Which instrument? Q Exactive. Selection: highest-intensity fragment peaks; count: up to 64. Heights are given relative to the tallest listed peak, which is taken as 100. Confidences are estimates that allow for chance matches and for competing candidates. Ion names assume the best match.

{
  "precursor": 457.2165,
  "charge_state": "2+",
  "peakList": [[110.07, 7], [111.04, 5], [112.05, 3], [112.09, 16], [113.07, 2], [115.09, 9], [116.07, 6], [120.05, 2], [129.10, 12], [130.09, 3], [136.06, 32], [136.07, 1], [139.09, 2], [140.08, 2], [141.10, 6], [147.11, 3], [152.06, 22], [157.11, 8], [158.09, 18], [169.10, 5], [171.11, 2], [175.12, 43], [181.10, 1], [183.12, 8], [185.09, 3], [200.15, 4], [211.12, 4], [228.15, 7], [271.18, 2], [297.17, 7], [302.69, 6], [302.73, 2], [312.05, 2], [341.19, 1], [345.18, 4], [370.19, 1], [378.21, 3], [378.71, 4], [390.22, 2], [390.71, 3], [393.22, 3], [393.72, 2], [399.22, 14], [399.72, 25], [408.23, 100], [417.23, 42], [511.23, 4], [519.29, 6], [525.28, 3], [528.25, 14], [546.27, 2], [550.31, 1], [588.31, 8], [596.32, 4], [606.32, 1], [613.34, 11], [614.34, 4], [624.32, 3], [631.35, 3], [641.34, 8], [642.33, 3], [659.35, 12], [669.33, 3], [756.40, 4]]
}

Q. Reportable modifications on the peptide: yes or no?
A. Yes. To be listed: phosphorylation on S3.

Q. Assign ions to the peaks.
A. 175.12 [y1], 519.29 [y5], 228.15 [b2], 157.11 [y1-H2O], 158.09 [y1-NH3], 271.18 [y2-NH3], 588.31 [y6-H3PO4], 659.35 [y7-H3PO4], 211.12 [b2-NH3], 297.17 [b3-H3PO4], 528.25 [b6-H3PO4], 641.34 [b7-H3PO4], 200.15 [a2], 408.23 [parent-H3PO4++], 171.11 [int GL], 345.18 [int SSGL], 112.09 [imm R-NH3], 642.33 [b7-H3PO4 M+1]

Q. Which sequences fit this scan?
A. RAS(ph)SSGLR
Probability: 99%

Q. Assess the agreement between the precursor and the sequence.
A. Taking 457.2162 as the calculated m/z, the error equals +0.7 ppm.

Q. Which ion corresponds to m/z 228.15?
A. m/z 228.15 is labelled b2, which refers to the first 2 residues (RA), charge 1+.

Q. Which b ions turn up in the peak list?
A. b2.

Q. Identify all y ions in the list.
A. y1 and y5.